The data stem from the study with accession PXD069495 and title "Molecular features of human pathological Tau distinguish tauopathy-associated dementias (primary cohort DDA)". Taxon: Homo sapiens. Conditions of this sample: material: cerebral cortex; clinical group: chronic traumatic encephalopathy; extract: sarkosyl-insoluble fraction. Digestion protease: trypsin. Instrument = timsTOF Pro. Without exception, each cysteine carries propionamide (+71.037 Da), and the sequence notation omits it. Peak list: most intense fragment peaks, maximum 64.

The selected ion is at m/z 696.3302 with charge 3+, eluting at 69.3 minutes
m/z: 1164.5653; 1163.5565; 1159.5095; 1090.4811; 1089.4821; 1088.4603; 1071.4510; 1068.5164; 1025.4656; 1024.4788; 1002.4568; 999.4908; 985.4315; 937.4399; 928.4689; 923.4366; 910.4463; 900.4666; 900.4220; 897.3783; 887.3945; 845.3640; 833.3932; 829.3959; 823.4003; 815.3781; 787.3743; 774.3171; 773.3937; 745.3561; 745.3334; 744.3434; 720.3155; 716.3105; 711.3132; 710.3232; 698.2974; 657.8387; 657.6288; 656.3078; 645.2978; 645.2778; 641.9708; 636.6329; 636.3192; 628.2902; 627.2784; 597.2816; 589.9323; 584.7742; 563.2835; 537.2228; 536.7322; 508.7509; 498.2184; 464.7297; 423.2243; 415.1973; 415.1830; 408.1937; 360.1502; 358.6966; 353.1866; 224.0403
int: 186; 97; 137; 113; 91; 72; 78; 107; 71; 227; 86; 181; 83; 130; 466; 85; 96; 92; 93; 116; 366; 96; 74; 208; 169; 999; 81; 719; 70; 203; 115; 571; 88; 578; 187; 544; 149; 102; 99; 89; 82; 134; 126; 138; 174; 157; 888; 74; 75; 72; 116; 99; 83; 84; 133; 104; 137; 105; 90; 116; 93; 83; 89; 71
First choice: VPSTETEALASNLM[Oxidation]GM[Oxidation]FEK
Match confidence: 99%
Modified residues: oxidation on M14 and oxidation on M16 | Calculated monoisotopic mass: 2085.9599 Da | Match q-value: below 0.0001 | Protein match: Rab GDP dissociation inhibitor alpha (GDI1, P31150)
Identified fragments: 423.2243 is y3; 627.2784 is y5; 774.3171 is y6; 887.3945 is y7; 1088.4603 is y9; 1159.5095 is y10; 787.3743 is y14++; 744.3434 is b7; 815.3781 is b8; 928.4689 is b9; 999.4908 is b10; 563.2835 is y5-CH4SO; 823.4003 is y7-CH4SO; 937.4399 is y8-CH4SO; 1024.4788 is y9-CH4SO; 1071.4510 is y9-NH3; 628.2902 is y11-NH3++; 985.4315 is y18-H2O++; 597.2816 is b6-H2O; 910.4463 is b9-H2O; 1068.5164 is b11-H2O; 900.4666 is a9; 415.1830 is internal PSTE